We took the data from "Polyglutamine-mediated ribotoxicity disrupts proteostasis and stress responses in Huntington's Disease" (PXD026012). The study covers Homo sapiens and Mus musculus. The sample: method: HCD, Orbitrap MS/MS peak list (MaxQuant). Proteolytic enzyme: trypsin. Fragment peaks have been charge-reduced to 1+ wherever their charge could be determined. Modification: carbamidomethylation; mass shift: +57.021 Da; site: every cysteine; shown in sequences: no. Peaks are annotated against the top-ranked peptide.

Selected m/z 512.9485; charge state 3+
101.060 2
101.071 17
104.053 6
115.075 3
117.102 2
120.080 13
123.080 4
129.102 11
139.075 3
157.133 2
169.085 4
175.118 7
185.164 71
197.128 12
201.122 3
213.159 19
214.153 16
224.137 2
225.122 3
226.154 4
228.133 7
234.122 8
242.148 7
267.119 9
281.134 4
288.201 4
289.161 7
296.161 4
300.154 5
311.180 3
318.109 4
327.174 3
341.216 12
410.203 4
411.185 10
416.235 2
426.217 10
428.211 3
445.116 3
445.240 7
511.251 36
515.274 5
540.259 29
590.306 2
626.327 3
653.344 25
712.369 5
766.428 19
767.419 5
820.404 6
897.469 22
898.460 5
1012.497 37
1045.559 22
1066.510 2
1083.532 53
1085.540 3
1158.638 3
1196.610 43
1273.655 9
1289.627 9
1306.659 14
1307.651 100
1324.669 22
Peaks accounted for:
immonium Q	101.071
immonium M	104.053
y1	175.118
a2	185.164
b2	213.159
int(QL-CO)	214.153
int(VQ)	228.133
int(QL)	242.148
y2	289.161
int(LAD)	300.154
int(ADM)	318.109
y5^2+	327.174
b3	341.216
y3	426.217
int(QLAD)	428.211
y4	540.259
y10-NH3^2+	590.306
y5	653.344
y12^2+	712.369
y6	766.428
y7	897.469
y8	1012.497
y9-NH3	1066.510
y9	1083.532
y10	1196.610
y11-H2O	1306.659
y11-NH3	1307.651
y11	1324.669
Sequence: LVQLADMLLNHNR
Confidence: 99%
Alternatives: none
Calculated monoisotopic mass: 1535.8242 Da; Mass error: -0.4 ppm; Share of listed intensity explained: 71%; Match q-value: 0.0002; Protein: Myb-binding protein 1A (Mybbp1a, Q7TPV4); Species: Mus musculus; Precursor neutral mass: 1535.824 Da; Order not shown by the fragments: none